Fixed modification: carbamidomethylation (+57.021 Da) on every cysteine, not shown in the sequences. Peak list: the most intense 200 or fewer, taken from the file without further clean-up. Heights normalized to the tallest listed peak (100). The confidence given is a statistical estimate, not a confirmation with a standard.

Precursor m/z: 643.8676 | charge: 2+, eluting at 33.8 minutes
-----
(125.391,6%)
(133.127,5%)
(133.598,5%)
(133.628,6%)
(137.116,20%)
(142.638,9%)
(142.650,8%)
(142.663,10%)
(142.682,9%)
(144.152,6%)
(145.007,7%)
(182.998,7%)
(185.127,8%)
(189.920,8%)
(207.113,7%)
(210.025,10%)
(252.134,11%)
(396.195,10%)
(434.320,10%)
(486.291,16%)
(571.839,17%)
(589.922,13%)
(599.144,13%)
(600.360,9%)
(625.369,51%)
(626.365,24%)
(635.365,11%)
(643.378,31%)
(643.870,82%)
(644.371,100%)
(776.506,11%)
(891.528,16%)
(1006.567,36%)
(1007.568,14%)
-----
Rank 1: SGK[Label:13C(6)15N(2)]DDTQIIK[Label:13C(6)15N(2)]R[Label:13C(6)15N(4)]
How sure: 0.99
Lower-ranked matches: nothing close
Modifications: a heavy SILAC label on K3, a heavy SILAC label on K10 and a heavy SILAC label on R11
Error: +0.5 ppm
Bonds covered: 7 of 10
Taxon: Homo sapiens
Neutral mass: 1285.721 Da
Stretches of unproven order: T6-I8, I9-K10
Identified fragments: 185.127 y1 +R[Label:13C(6)15N(4)], 434.320 y3 +IK[Label:13C(6)15N(2)], 776.506 y6 +TQI, 891.528 y7 +D, 1006.567 y8 +D, 571.839 y9^2 +K[Label:13C(6)15N(2)], 600.360 y10^2 +G, 396.195 b4, 643.870 p^2, 644.371 p^2 M+1, 1007.568 y8 M+1

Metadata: Derived from Homo sapiens. Recorded for this sample: strain: HEK293T; material: cells; extract: FLAG pull-down of PP7-tagged RNA. The proteins had been digested by trypsin. Mass spectrometer Orbitrap Fusion, fragmentation HCD.